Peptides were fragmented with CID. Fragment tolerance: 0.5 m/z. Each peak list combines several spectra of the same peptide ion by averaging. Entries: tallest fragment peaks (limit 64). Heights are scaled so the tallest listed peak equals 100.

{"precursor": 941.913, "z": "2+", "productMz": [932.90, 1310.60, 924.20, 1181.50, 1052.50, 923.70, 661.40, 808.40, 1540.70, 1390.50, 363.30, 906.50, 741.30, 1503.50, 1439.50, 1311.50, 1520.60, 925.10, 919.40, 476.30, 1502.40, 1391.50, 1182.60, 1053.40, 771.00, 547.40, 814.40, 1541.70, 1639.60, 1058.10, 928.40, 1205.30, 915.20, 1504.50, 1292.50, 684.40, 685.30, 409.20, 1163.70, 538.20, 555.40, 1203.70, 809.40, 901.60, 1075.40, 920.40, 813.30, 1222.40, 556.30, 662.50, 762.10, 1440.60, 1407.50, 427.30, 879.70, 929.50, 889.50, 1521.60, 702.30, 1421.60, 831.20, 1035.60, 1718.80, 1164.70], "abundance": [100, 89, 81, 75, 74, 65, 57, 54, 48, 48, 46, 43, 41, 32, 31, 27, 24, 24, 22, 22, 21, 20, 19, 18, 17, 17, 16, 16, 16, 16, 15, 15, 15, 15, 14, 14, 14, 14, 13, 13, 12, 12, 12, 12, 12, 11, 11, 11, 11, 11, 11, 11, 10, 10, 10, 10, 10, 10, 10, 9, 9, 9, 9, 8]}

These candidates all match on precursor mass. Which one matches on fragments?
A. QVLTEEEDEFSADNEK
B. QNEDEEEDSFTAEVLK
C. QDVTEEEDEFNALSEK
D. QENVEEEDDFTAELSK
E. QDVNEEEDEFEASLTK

Choice C (QDVTEEEDEFNALSEK). Per candidate, the matched b and y ions number 0 for A, 0 for B, 18 for C, 4 for D and 4 for E.

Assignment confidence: 99%
What each peak is:
363.30,y3
427.30,b4-NH3
476.30,y4
547.40,y5
555.40,b5-H2O
661.40,y6
662.50,y6 isotope
684.40,b6-H2O
702.30,b6
771.00,y13++
808.40,y7
809.40,y7 isotope
813.30,b7-H2O
814.40,b7-NH3
928.40,b8-H2O
929.50,b8-H2O isotope
932.90,p-H2O++
1052.50,y9
1053.40,y9 isotope
1075.40,b9
1181.50,y10
1182.60,y10 isotope
1222.40,b10
1310.60,y11
1311.50,y11 isotope
1390.50,b12-NH3
1391.50,b12-NH3 isotope
1407.50,b12
1421.60,y12-H2O
1439.50,y12
1440.60,y12 isotope
1520.60,b13
1521.60,b13 isotope
1540.70,y13
1541.70,y13 isotope
1639.60,y14
1718.80,b15-H2O